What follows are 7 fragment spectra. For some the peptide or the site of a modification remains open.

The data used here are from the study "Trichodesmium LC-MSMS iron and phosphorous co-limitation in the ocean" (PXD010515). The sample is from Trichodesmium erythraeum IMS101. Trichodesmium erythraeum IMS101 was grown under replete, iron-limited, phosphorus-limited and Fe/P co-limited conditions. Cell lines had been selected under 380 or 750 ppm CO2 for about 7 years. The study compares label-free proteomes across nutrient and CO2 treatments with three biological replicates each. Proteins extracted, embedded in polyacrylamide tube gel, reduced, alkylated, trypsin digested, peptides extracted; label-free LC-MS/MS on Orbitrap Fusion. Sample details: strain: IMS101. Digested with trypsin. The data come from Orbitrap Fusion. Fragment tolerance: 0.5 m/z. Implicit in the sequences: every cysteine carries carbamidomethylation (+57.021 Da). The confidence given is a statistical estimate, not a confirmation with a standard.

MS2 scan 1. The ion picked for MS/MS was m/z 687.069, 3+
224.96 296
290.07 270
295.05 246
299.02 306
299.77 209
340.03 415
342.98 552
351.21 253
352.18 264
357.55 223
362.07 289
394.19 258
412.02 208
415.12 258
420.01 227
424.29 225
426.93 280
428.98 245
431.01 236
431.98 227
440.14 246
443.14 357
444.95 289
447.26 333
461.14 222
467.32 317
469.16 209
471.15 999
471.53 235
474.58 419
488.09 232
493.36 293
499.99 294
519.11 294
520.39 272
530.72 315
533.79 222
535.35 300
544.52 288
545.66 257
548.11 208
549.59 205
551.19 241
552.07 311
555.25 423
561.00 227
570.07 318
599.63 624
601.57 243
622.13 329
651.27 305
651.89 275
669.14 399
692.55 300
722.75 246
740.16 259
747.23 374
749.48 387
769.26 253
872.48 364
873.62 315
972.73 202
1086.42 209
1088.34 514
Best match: VGHDQPILLDVLLLTAVSR
Estimated probability: 90%
Calculated mass: 2058.1837 Da | Matched intensity: 12% | From protein: 5-amino-6-(D-ribitylamino)uracil--L-tyrosine 4-hydroxyphenyl transferase (cofH, Q113H3)
Peak annotations:
* 415.12 = y4-NH3
* 519.11 = b5-H2O
* 651.27 = b12^2
* 747.23 = b7
* 872.48 = y8
* 1086.42 = y10
* 1088.34 = b10

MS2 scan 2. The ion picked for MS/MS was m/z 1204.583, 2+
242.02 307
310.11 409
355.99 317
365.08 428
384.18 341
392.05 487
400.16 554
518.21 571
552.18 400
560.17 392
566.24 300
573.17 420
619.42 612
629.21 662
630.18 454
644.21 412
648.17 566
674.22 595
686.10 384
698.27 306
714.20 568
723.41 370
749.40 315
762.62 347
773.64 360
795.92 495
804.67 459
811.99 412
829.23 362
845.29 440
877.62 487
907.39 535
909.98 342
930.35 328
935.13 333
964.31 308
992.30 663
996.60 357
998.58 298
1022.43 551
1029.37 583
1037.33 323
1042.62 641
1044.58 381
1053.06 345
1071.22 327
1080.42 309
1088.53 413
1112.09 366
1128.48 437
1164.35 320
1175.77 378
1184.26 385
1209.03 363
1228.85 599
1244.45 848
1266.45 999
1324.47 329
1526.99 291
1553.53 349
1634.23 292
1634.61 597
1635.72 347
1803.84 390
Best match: VTTTDSGLQYVDVVEGDGATPQR
Estimated probability: 90%
Calculated mass: 2407.1503 Da | Matched intensity: 14% | From protein: Peptidyl-prolyl cis-trans isomerase (Tery_1467, Q115R7)
Peak annotations:
* 400.16 = y3
* 518.21 = b5
* 629.21 = y6
* 644.21 = b7-H2O
* 930.35 = y9
* 1029.37 = y10
* 1128.48 = y11
* 1803.84 = y17

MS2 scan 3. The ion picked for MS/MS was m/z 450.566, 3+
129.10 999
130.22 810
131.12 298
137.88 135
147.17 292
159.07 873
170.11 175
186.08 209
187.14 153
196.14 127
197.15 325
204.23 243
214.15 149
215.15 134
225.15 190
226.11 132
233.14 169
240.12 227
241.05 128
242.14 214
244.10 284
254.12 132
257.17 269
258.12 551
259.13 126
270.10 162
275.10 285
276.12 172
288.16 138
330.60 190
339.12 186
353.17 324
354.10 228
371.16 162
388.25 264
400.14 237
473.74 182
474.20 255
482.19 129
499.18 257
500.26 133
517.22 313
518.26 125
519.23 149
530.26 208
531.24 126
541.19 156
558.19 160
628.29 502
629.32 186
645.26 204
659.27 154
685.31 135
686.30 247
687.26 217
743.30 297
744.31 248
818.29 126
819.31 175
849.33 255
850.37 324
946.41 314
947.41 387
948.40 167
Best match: FKDQWQELQK
Estimated probability: 99%
Calculated mass: 1348.6776 Da | Matched intensity: 31% | From protein: Glycogen synthase (glgA, Q113E3)
Peak annotations:
* 129.10 = y1-H2O
* 147.17 = y1
* 159.07 = Imm-W
* 196.14 = b3^2
* 257.17 = y2-H2O
* 258.12 = b2-H2O or y2-NH3
* 275.10 = y2
* 353.17 = b5^2
* 371.16 = y3-NH3
* 388.25 = y3
* 517.22 = y4
* 518.26 = y4 13C
* 519.23 = b4
* 645.26 = y5

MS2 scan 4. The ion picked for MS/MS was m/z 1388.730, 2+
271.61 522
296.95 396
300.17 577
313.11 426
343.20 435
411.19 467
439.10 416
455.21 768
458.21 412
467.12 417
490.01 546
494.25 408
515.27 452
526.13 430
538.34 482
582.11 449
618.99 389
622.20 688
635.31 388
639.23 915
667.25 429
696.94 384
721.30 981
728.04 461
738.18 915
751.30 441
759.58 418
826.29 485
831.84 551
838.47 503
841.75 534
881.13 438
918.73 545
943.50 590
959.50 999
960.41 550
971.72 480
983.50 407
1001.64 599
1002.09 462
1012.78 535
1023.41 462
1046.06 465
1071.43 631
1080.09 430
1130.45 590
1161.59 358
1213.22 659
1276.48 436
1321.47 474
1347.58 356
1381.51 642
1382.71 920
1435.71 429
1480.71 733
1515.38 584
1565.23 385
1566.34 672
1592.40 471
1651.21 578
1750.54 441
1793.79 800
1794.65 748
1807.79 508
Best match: AIAAGATTVNIPDTVGYTTPAEFGGLIR
Estimated probability: 90%
Calculated mass: 2775.4443 Da | Matched intensity: 20% | From protein: 2-isopropylmalate synthase (leuA, Q112U2)
Peak annotations:
* 455.21 = b6
* 458.21 = y4
* 515.27 = y5
* 959.50 = y9
* 960.41 = y9 13C
* 983.50 = b11
* 1161.59 = y11
* 1381.51 = y13
* 1480.71 = y14
* 1793.79 = y17
* 1794.65 = y17 13C

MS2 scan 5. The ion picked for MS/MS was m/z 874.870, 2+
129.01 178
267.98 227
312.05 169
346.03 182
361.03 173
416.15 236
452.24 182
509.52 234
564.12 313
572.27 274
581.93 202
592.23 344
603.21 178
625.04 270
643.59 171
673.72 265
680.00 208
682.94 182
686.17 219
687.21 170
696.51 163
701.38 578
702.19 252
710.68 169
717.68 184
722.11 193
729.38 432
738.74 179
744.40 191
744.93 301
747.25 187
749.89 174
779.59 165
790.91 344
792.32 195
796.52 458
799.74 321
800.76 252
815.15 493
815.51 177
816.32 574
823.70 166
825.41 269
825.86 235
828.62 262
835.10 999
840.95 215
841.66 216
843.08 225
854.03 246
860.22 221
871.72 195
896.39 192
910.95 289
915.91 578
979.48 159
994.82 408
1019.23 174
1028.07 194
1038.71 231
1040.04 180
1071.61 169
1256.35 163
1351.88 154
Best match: GFGFVEM[Oxidation]SSEEEEQK
Estimated probability: 60%
Close rivals: none of these, probability 40%
Peak annotations:
* 129.01 = y1-H2O
* 744.40 = y12^2

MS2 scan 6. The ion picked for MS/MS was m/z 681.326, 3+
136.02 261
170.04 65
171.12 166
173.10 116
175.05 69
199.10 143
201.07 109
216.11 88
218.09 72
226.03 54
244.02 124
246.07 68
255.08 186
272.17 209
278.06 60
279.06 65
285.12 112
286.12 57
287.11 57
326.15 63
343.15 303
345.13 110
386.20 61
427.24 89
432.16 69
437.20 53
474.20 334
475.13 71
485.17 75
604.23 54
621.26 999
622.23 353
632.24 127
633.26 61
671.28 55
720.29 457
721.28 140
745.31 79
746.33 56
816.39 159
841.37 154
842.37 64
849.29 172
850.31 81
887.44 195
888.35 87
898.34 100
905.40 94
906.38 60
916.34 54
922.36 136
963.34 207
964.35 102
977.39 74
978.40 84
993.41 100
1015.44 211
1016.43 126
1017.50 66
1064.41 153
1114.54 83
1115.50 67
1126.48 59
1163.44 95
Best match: VVSQATGDGTYNEVFMAPR
Estimated probability: 99%
Calculated mass: 2040.9575 Da | Matched intensity: 58% | From protein: Nitrogenase protein alpha chain (nifD, O84929)
Peak annotations:
* 136.02 = Imm-Y
* 171.12 = a2
* 175.05 = y1
* 199.10 = b2
* 255.08 = y2-NH3
* 272.17 = y2
* 326.15 = y3-NH3
* 343.15 = y3
* 386.20 = a4
* 474.20 = y4
* 475.13 = y4 13C
* 485.17 = b5
* 604.23 = y5-NH3
* 621.26 = y5
* 622.23 = y5 13C
* 720.29 = y6
* 721.28 = y6 13C
* 841.37 = b16-H2O^2
* 849.29 = y7
* 898.34 = b10-H2O
* 916.34 = b10
* 922.36 = y17^2
* 963.34 = y8
* 964.35 = y8 13C
* 1126.48 = y9

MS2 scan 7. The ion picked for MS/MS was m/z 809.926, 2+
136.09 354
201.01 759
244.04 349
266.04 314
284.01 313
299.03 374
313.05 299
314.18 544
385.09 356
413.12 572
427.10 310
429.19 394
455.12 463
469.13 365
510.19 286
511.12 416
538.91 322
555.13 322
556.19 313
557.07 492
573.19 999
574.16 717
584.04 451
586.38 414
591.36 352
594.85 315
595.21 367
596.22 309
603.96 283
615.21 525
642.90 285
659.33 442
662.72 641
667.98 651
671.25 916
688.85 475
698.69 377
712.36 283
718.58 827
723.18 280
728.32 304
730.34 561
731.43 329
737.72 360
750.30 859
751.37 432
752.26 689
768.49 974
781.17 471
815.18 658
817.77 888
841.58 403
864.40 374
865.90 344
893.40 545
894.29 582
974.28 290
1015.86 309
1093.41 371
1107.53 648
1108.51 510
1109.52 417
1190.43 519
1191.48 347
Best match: [Gln->pyro-Glu]-QTAEVTIYANGTVIR
Estimated probability: 90%
Calculated mass: 1617.8362 Da | Matched intensity: 18% | From protein: Ribosome hibernation promoting factor (hpf, Q10ZL6)
Peak annotations:
* 136.09 = Imm-Y
* 266.04 = b3-H2O
* 284.01 = b3
* 413.12 = b4
* 595.21 = b6-H2O
* 603.96 = y11^2
* 659.33 = y6
* 712.36 = y7-H2O
* 730.34 = y7
* 731.43 = y7 13C
* 893.40 = y8
* 1107.53 = y10
* 1108.51 = y10 13C